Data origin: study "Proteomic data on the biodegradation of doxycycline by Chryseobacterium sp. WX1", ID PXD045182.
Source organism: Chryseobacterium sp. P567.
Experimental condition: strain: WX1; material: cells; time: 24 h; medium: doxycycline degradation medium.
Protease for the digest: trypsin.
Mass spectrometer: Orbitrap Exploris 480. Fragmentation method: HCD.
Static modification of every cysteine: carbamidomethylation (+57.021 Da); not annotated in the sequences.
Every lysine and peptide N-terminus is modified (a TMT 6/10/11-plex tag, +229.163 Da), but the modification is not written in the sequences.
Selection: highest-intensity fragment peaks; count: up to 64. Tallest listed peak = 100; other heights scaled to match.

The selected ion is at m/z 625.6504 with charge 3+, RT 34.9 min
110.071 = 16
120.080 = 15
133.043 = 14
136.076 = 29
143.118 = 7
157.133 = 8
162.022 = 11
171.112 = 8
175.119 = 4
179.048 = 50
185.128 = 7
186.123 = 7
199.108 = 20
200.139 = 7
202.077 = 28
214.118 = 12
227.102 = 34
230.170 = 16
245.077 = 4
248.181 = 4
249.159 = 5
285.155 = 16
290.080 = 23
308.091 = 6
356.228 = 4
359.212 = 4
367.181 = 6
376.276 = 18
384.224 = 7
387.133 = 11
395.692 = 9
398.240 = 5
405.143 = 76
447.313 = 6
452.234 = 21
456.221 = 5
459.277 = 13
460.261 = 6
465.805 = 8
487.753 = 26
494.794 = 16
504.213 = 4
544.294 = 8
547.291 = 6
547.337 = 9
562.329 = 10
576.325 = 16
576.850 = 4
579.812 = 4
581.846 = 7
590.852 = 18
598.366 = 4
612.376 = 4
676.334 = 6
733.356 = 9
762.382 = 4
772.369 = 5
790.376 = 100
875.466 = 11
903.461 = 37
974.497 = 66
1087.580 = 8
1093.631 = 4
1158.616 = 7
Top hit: ETSEGGLAIAVNVPEC
Match confidence: 0.99
Mods: only the fixed ones
Elemental formula: C76[13C]4H132N19[15N]O29S
Calculated mass: 1873.9294 Da
Precursor error: -0.0 ppm
Share of listed intensity explained: 64%
Backbone bonds with an ion: 14 of 15
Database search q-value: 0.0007
Precursor neutral mass: 1873.929 Da
Stretches of unproven order: V11-N12
Fragment matches: 133.043 [immonium C(cam)], 143.118 [internal-GL-28], 157.133 [internal-LA-28], 171.112 [internal-GL], 179.048 [y1], 185.128 [internal-LA], 186.123 [internal-VN-28], 199.108 [internal-PE-28], 214.118 [internal-VN], 227.102 [internal-PE], 230.170 [cleaved tag], 285.155 [internal-AVN], 290.080 [y2-18], 308.091 [y2], 359.212 [b1], 384.224 [internal-AVNV], 387.133 [y3-18], 398.240 [internal-IAVN], 405.143 [y3], 460.261 [b2], 504.213 [y4], 547.291 [b3], 676.334 [b4], 733.356 [b5], 762.382 [a6], 772.369 [b6-18], 790.376 [b6], 875.466 [a7], 903.461 [b7], 974.497 [b8], 1087.580 [b9], 1158.616 [b10]